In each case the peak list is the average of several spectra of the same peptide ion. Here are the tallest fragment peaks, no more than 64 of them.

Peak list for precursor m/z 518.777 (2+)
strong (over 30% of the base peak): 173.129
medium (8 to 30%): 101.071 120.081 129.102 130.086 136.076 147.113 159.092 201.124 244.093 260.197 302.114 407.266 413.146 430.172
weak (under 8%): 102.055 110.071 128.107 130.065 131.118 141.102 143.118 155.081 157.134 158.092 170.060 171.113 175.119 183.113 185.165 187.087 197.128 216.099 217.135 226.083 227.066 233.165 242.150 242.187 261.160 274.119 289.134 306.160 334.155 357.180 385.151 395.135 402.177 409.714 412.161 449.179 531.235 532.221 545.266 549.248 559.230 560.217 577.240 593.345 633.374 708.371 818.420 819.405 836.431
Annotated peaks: y1 (147.113), y2 (260.197), y3 (407.266), y4 (593.345), y5 (708.371), y6 (836.431), b2 (201.124), y1-H2O (129.102), y1-NH3 (130.086), y2-H2O (242.187), y6-H2O (818.420), y6-NH3 (819.405), y6-H2O++ (409.714), b2-H2O (183.113), a2 (173.129), QD-CO internal (216.099), FL-CO internal (233.165), LQ internal (242.150), QD internal (244.093), FL internal (261.160), DW-CO internal (274.119), DW internal (302.114), WF-CO internal (306.160), WF internal (334.155), LQD internal (357.180), QDW internal (430.172), DWF internal (449.179), QDWF internal (577.240), Imm-Q (101.071), Imm-F (120.081), Imm-W (159.092)
Proposed peptides:
#1 SLQDWFLK | almost certain
From protein: Cation efflux system protein CusA (cusA, P38054)
Location: 158-165
Organism: Escherichia coli

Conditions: Origin (species): Escherichia coli. Ion dissociation was performed by HCD.